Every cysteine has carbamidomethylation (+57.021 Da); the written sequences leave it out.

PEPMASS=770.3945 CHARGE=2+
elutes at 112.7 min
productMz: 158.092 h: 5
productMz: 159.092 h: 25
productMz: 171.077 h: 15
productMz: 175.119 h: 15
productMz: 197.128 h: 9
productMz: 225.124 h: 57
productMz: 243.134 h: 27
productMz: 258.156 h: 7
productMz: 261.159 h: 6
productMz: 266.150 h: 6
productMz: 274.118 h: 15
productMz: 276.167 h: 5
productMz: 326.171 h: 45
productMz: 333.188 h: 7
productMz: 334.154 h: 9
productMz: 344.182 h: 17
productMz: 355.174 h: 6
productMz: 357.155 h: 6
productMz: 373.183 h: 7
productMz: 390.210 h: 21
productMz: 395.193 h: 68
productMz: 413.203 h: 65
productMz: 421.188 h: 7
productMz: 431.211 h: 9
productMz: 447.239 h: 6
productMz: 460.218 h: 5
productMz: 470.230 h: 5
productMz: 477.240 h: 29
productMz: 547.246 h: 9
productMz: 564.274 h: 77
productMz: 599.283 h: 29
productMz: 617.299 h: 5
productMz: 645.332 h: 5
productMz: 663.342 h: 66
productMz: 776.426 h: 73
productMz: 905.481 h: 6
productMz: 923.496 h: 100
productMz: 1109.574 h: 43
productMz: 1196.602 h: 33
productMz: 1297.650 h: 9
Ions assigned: 158.092 -> y_1-NH3; 159.092 -> W immonium; 175.119 -> y_1; 225.124 -> b_2-H2O; 243.134 -> b_2; 258.156 -> y_2-H2O; 261.159 -> int FL; 274.118 -> int SW; 276.167 -> y_2; 326.171 -> b_3-H2O; 333.188 -> y_3; 334.154 -> int WF; 344.182 -> b_3; 373.183 -> y_4-NH3; 390.210 -> y_4; 413.203 -> b_4-H2O; 421.188 -> int SWF; 431.211 -> b_4; 447.239 -> int WFL; 460.218 -> y_5-NH3; 477.240 -> y_5; 547.246 -> y_6-NH3; 564.274 -> y_6; 599.283 -> b_5-H2O; 617.299 -> b_5; 645.332 -> y_7-H2O; 663.342 -> y_7; 776.426 -> y_8; 905.481 -> y_9-H2O; 923.496 -> y_9; 1109.574 -> y_10; 1196.602 -> y_11; 1297.650 -> y_12
Best candidate: [Acetyl]-SLTSWFLVSSGGTR, almost certain
Mods: acetylation on the N-terminus
Formula: C69H106N18O22
Calculated monoisotopic mass: 1538.7729 Da
Matched intensity: 88%
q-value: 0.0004
Residues whose order the peaks leave open: S1-L2

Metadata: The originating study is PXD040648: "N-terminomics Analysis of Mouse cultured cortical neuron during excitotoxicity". Sample species: Mus musculus. Recorded for this sample: strain: C57BL/6; material: primary cortical neurons (embryonic, 7 days in vitro); medium: neurobasal medium with B27; extract: N-terminal peptide enrichment (TAILS); fraction: fraction 1. For digestion, trypsin was used. Instrument: LTQ Orbitrap (fragmentation by HCD).